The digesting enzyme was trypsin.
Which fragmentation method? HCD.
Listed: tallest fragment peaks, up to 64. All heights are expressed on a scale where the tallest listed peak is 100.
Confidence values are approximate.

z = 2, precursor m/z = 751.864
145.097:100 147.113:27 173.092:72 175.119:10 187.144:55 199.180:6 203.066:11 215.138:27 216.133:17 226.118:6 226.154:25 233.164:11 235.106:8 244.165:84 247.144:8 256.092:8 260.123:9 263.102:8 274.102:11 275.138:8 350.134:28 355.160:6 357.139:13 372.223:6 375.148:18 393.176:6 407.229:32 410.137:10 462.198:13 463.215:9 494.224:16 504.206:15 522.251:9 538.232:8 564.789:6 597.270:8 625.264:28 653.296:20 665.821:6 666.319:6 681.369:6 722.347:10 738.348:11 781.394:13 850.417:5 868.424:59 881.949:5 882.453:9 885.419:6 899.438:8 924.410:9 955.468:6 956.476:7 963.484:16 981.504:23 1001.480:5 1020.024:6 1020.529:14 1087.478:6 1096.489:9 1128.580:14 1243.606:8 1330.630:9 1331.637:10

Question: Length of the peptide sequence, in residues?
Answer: Number of residues: 13.

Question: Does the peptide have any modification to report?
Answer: The answer is no.

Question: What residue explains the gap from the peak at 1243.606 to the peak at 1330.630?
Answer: Observed difference: 87.024. Matching residue: serine (S). Residue mass: 87.032.

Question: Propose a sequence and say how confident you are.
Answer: TASDFISKMDYPK
Probability: 0.99
Not ruled out: nothing close

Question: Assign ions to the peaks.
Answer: 145.10 is a2, 147.11 is y1, 173.09 is b2, 203.07 is int SD, 216.13 is int SK, 226.15 is y2-H2O, 235.11 is int DF-CO, 244.17 is y2, 256.09 is int ASD-H2O, 260.12 is b3, 263.10 is int DF, 274.10 is int ASD, 350.13 is int SDF, 357.14 is b4-H2O, 375.15 is b4, 407.23 is y3, 410.14 is int MDY, 462.20 is int SKMD, 463.22 is int SDFI, 504.21 is b5-H2O, 522.25 is y4, 538.23 is int KMDY, 564.79 is y9++, 653.30 is y5, 665.82 is y11++, 666.32 is y11++ 13C, 722.35 is b7, 781.39 is y6, 850.42 is b8, 868.42 is y7, 963.48 is y8-H2O, 981.50 is y8, 1096.49 is b10, 1128.58 is y9, 1243.61 is y10, 1330.63 is y11, 1331.64 is y11 13C

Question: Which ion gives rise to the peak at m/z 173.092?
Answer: Peak at m/z 173.092, assigned b2: the first 2 residues (TA), charge 1+.

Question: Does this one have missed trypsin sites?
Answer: Cleavage was missed after K8, for a total of 1.